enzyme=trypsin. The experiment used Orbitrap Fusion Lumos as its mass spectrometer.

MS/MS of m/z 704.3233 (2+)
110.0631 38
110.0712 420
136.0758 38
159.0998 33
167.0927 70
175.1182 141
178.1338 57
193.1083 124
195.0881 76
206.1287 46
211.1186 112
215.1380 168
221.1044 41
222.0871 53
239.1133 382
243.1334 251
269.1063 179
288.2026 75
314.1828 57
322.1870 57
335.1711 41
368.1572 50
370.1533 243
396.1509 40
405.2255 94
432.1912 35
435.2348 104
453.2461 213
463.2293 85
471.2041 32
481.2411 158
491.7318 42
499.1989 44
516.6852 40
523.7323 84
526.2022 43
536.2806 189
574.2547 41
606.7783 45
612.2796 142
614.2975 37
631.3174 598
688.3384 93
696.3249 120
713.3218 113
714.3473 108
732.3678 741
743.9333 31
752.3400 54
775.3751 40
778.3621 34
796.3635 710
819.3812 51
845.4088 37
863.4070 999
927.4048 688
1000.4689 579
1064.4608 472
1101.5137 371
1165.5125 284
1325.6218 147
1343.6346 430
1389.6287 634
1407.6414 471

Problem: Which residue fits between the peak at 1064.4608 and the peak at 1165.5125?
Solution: The gap equals 101.0517 and corresponds to threonine (T), which has a residue mass of 101.0477.

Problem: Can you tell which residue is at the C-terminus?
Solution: R, arginine.

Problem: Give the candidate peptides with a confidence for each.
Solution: LETHMTPEM[Oxidation]FR (high, 99%)

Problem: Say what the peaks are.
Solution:
imm H: 110.07
y1: 175.12
a2: 215.14
b2: 243.13
y2: 322.19
internal ETH: 368.16
internal THM: 370.15
y3-CH4SO: 405.23
a4: 453.25
b4-H2O: 463.23
internal THMT: 471.20
b4: 481.24
internal ETHM: 499.20
y8-H2O²⁺: 523.73
y9-H2O²⁺: 574.25
b5: 612.28
y5-CH4SO: 631.32
b6: 713.32
y6-CH4SO: 732.37
y6: 796.36
y7-CH4SO: 863.41
y7: 927.40
y8-CH4SO: 1000.47
y8: 1064.46
y9-CH4SO: 1101.51
y9: 1165.51
precursor: 1407.64

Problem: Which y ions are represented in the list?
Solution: y1, y2, y6, y7, y8 and y9.

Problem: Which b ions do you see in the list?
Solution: b2, b4, b5 and b6.

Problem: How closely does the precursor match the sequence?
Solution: Taking 704.3234 as the calculated m/z, the error equals -0.1 ppm.